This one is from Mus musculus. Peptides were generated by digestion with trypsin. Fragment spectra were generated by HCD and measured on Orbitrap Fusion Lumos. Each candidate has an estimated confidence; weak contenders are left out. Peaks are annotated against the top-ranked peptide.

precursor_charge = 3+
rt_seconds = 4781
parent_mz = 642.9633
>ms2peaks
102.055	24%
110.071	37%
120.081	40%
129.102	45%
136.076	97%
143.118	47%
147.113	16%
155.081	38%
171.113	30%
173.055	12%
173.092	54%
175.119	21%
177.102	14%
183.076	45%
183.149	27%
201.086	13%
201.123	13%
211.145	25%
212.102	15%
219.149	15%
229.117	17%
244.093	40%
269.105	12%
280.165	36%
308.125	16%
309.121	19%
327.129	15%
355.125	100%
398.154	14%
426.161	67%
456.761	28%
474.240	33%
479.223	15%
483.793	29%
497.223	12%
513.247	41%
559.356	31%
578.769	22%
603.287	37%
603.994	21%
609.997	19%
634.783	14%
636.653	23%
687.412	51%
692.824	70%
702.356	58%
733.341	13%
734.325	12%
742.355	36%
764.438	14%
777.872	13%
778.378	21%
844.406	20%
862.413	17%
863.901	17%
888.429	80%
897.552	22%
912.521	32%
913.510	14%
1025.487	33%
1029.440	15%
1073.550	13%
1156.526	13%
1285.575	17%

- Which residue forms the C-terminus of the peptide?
  R, that is, arginine.

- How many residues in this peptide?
  The peptide is 17 residues long.

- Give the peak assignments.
  m/z 175.119: y1
m/z 474.240: y4
m/z 603.287: y5
m/z 702.356: y6
m/z 888.429: y7
m/z 1025.487: y8
m/z 513.247: y8++
m/z 1156.526: y9
m/z 578.769: y9++
m/z 1285.575: y10
m/z 692.824: y11++
m/z 742.355: y12++
m/z 777.872: y13++
m/z 863.901: y15++
m/z 201.086: b2
m/z 634.783: y10-NH3++
m/z 733.341: y12-H2O++
m/z 183.076: b2-H2O
m/z 355.125: b4-H2O
m/z 426.161: b5-H2O
m/z 102.055: a1
m/z 173.092: a2
m/z 143.118: internal-AV-CO
m/z 171.113: internal-AV
m/z 173.055: internal-GD
m/z 201.123: internal-VE-CO
m/z 229.117: internal-VE
m/z 244.093: internal-AGD
m/z 269.105: internal-MH
m/z 110.071: imm. H
m/z 778.378: y13++ 13C

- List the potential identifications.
  EAGDAVVEMHWVEGQNR 0.99

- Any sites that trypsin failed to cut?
  There are none.

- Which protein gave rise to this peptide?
  RNA N(6)-adenosine-methyltransferase METTL16 (Mettl16, Q9CQG2), residues 517 to 533.